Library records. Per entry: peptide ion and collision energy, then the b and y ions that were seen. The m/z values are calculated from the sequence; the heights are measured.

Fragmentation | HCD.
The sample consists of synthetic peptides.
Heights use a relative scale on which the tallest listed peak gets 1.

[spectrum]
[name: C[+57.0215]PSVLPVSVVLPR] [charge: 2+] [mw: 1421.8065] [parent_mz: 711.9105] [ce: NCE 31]
m/z (Th)|height|Annotation
175.119|0.020|y1
258.091|0.070|b2
272.172|0.040|y2
345.123|0.120|b3
385.256|0.020|y3
433.777|0.040|y8²⁺
444.191|0.130|b4
484.324|0.020|y4
490.319|0.020|y9²⁺
557.275|0.150|b5
583.393|0.010|y5
631.895|0.020|y12²⁺
670.425|0.060|y6
769.493|0.030|y7
866.546|1.000|y8
979.630|0.340|y9
1078.698|0.070|y10
1165.730|0.100|y11

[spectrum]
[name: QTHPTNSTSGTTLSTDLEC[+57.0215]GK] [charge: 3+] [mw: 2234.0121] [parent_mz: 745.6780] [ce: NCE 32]
m/z (Th)|height|Annotation
147.113|0.030|y1
204.134|0.030|y2
364.165|0.310|y3
367.172|0.100|b3
493.208|0.160|y4
606.292|0.210|y5
679.316|0.030|b6
721.319|0.250|y6
766.348|0.040|b7
822.366|0.400|y7
867.396|0.080|b8
909.398|1.000|y8
936.435|0.030|b18²⁺
954.428|0.070|b9
1011.449|0.080|b10
1022.482|0.330|y9
1112.497|0.080|b11
1123.530|0.130|y10
1213.544|0.030|b12
1224.578|0.030|y11
1368.631|0.030|y13

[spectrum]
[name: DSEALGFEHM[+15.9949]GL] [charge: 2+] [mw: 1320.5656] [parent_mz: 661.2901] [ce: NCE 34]
m/z (Th)|height|Annotation
132.102|0.156|y1
189.123|0.047|y2
203.066|0.641|b2
332.109|1.000|b3
336.159|0.203|y3
403.146|0.844|b4
473.218|0.594|y4
516.230|0.031|b5
602.260|0.172|y5
749.329|0.188|y6
806.350|0.984|y7
919.434|0.297|y8
990.471|0.203|y9
1119.514|0.047|y10

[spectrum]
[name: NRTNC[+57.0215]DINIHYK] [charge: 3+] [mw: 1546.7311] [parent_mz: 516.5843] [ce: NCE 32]
m/z (Th)|height|Annotation
147.113|0.110|y1
224.121|0.020|y3²⁺
243.625|0.100|b4²⁺
271.151|0.170|b2
280.663|0.020|y4²⁺
310.176|0.270|y2
323.640|0.110|b5²⁺
337.685|0.040|y5²⁺
372.199|0.070|b3
381.153|0.140|b6²⁺
394.227|0.070|y6²⁺
437.695|0.020|b7²⁺
447.235|0.410|y3
451.740|0.010|y7²⁺
486.242|0.450|b4
494.717|0.020|b8²⁺
531.755|0.020|y8²⁺
551.259|0.020|b9²⁺
560.319|0.200|y4
588.777|0.010|y9²⁺
619.788|0.040|b10²⁺
646.273|0.110|b5
674.362|0.650|y5
701.320|0.010|b11²⁺
761.299|1.000|b6
787.446|0.190|y6
874.384|0.070|b7
902.473|0.090|y7
988.427|0.100|b8
1062.504|0.020|y8
1101.511|0.060|b9

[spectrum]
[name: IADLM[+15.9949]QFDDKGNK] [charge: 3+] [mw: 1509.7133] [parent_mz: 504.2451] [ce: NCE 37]
m/z (Th)|height|Annotation
147.113|0.270|y1
185.128|0.530|b2
223.640|0.020|y4²⁺
261.156|0.200|y2
281.153|0.060|y5²⁺
300.155|0.860|b3
318.177|0.760|y3
338.667|0.010|y6²⁺
412.201|0.040|y7²⁺
413.239|0.040|b4
446.272|0.720|y4
476.230|0.070|y8²⁺
549.748|0.380|y9²⁺
560.275|0.030|b5
561.299|0.500|y5
597.279|0.010|b10²⁺
606.290|0.200|y10²⁺
663.803|0.120|y11²⁺
676.326|0.650|y6
688.333|0.010|b6
699.322|0.120|y12²⁺
823.394|1.000|y7
951.453|0.460|y8
1065.456|0.020|b9
1098.488|0.150|y9
1211.573|0.010|y10

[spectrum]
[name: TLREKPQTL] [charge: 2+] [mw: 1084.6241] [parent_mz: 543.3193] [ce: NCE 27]
m/z (Th)|height|Annotation
233.150|0.250|y2
458.261|0.500|y4
477.772|0.750|b8²⁺
628.378|1.000|b5
853.489|0.500|b7

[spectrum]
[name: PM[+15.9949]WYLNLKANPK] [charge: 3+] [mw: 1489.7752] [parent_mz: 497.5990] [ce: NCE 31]
m/z (Th)|height|Annotation
147.113|0.938|y1
244.166|0.812|y2
245.095|0.750|b2
335.716|0.188|y6²⁺
358.208|0.188|y3
392.737|0.188|y7²⁺
429.246|0.812|y4
431.175|0.250|b3
449.279|0.188|y8²⁺
530.811|0.375|y9²⁺
557.341|0.812|y5
594.238|0.562|b4
623.851|1.000|y10²⁺
670.425|0.375|y6
697.368|0.438|y11²⁺
707.322|0.250|b5
784.468|0.375|y7
821.365|0.188|b6
897.552|0.375|y8
934.449|0.062|b7
1060.615|0.188|y9

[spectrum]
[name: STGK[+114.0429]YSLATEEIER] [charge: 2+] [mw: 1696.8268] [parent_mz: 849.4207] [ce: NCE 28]
m/z (Th)|height|Annotation
175.119|0.070|y1
189.087|0.030|b2
304.162|0.060|y2
417.246|0.060|y3
488.246|0.250|b4
546.288|0.100|y4
651.310|0.190|b5
675.331|0.110|y5
726.870|0.100|y11²⁺
738.342|0.070|b6
755.381|0.200|y12²⁺
776.378|0.360|y6
805.905|0.050|y13²⁺
847.416|0.570|y7
851.426|0.110|b7
922.463|0.070|b8
960.500|0.320|y8
1023.511|0.030|b9
1047.532|0.890|y9
1152.553|0.020|b10
1210.595|1.000|y10
1281.596|0.020|b11
1452.733|0.010|y11
1509.754|0.050|y12
1523.722|0.020|b13

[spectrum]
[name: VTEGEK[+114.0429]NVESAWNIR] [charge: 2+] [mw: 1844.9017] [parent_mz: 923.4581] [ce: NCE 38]
m/z (Th)|height|Annotation
175.119|0.360|y1
201.123|0.150|b2
288.203|0.130|y2
402.246|0.230|y3
588.325|0.250|y4
659.362|0.270|y5
746.394|0.780|y6
758.368|0.080|b6
875.437|1.000|y7
974.505|0.590|y8
1088.548|0.980|y9
1330.686|0.250|y10
1459.729|0.080|y11
1516.750|0.180|y12

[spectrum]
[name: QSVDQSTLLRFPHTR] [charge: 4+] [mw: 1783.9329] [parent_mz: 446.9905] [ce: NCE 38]
m/z (Th)|height|Annotation
175.119|0.690|y1
207.116|0.050|y3²⁺
216.098|0.090|b2
255.643|0.060|y4²⁺
276.167|0.250|y2
329.177|0.030|y5²⁺
347.210|0.060|y8³⁺
407.228|0.210|y6²⁺
413.226|0.160|y3
430.193|0.060|b4
463.770|0.980|y7²⁺
510.278|0.570|y4
520.312|1.000|y8²⁺
564.804|0.040|b10²⁺
570.835|0.720|y9²⁺
614.352|0.920|y10²⁺
657.347|0.360|y5
678.381|0.210|y11²⁺
735.894|0.290|y12²⁺

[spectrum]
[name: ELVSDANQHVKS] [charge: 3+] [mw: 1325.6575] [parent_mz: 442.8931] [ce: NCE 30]
m/z (Th)|height|Annotation
106.050|0.170|y1
234.145|0.420|y2
243.134|0.220|b2
333.213|0.140|y3
356.690|0.060|y6²⁺
392.209|0.370|y7²⁺
449.723|0.270|y8²⁺
470.272|0.150|y4
493.239|1.000|y9²⁺
542.773|0.150|y10²⁺
598.331|0.090|y5
712.374|0.150|y6
783.411|0.230|y7
898.438|0.140|y8
985.470|0.160|y9